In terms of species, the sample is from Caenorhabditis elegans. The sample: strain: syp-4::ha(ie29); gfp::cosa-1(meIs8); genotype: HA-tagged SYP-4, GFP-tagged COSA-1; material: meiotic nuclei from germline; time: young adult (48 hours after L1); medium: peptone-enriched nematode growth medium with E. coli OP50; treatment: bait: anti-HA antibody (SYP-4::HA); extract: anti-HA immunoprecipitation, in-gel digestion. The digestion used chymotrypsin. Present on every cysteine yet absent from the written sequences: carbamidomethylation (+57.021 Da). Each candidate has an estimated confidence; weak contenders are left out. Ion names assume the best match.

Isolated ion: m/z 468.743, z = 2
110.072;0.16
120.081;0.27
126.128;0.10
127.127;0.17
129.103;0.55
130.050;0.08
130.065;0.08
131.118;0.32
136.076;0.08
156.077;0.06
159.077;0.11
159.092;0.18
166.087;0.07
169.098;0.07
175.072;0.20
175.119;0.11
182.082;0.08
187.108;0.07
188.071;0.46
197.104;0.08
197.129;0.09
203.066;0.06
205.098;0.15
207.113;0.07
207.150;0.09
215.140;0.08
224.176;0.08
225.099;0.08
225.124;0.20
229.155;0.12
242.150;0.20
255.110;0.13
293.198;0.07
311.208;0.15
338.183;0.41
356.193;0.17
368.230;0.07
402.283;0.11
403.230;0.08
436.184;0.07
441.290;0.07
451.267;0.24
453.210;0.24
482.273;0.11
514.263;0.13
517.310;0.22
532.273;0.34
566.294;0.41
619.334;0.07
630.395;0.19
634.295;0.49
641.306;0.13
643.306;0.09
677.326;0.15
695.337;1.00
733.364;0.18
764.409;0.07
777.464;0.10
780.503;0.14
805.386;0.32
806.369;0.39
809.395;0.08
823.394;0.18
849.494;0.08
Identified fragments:
- 136.076: immonium Y
- 182.082: y1
- 225.124: b2-NH3
- 242.150: b2
- 338.183: y2
- 436.184: y3-NH3
- 453.210: y3
- 514.263: EIDR internal
- 566.294: y4
- 677.326: y5-H2O
- 695.337: y5
- 805.386: y6-H2O
- 806.369: y6-NH3
- 823.394: y6
Candidates, best first:
1) LQEIDRY (highly likely, 95%)
Modified residues: none | Calculated monoisotopic mass: 935.4712 Da | Share of listed intensity explained: 35% | Protein: RAB family (rab-1, Q9UAQ6) | Species: Caenorhabditis elegans | Measured neutral mass: 935.471 Da